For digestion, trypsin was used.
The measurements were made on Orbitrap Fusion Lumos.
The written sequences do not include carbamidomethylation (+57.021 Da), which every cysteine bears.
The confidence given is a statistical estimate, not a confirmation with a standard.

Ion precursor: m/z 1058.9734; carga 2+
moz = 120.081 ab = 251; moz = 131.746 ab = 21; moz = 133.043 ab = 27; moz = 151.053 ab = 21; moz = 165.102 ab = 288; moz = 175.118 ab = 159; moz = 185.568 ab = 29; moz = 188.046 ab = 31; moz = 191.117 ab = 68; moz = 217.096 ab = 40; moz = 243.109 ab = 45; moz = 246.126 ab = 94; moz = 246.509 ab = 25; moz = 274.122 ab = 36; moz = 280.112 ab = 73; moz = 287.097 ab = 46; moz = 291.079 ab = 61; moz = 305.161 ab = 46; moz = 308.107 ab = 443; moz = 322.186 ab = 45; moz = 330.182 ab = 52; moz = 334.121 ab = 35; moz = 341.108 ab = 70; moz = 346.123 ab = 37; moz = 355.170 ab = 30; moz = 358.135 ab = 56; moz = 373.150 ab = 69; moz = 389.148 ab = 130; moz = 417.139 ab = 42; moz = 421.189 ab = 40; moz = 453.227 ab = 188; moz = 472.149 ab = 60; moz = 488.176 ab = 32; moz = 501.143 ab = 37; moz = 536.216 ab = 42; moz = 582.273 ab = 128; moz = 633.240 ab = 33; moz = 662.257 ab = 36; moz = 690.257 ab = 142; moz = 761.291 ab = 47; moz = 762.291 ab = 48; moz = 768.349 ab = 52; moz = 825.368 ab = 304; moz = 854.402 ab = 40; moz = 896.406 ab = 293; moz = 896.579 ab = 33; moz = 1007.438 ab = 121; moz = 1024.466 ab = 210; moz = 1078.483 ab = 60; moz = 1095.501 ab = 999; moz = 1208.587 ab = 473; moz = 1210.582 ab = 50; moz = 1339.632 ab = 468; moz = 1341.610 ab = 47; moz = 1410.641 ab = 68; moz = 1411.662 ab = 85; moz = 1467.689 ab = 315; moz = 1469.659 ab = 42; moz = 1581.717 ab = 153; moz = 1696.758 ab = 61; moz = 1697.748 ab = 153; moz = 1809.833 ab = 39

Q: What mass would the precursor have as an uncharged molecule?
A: First m/z − 1.00728, then × 2: 2115.932 Da.

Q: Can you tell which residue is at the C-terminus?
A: R, that is, arginine.

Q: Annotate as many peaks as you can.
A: 175.118 = y(1) +R, 322.186 = y(2) +F, 453.227 = y(3) +M, 582.273 = y(4) +E, 768.349 = y(5) +W, 825.368 = y(6) +G, 896.406 = y(7) +A, 1024.466 = y(8) +Q, 1095.501 = y(9) +A, 1208.587 = y(10) +I, 1339.632 = y(11) +M, 1467.689 = y(13) +GA, 1581.717 = y(14) +N, 1696.758 = y(15) +D, 1809.833 = y(16) +I, 308.107 = b(2) +FC, 421.189 = b(3) +I, 536.216 = b(4) +D, 305.161 = y(2)-NH3, 1007.438 = y(8)-NH3, 1078.483 = y(9)-NH3, 633.240 = b(5)-NH3, 690.257 = b(6)-NH3, 761.291 = b(7)-NH3, 280.112 = a(2), 243.109 = NGA internal, 246.126 = CI-CO internal, 274.122 = CI internal, 287.097 = DNG internal, 358.135 = DNGA internal, 373.150 = GWE internal, 389.148 = CID internal, 120.081 = imm(F), 133.043 = imm(C(cam))

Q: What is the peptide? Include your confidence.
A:
  FCIDNGAMIAQAGWEMFR - 0.99

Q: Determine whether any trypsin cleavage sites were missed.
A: It has none.

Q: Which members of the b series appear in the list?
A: b2, b3 and b4.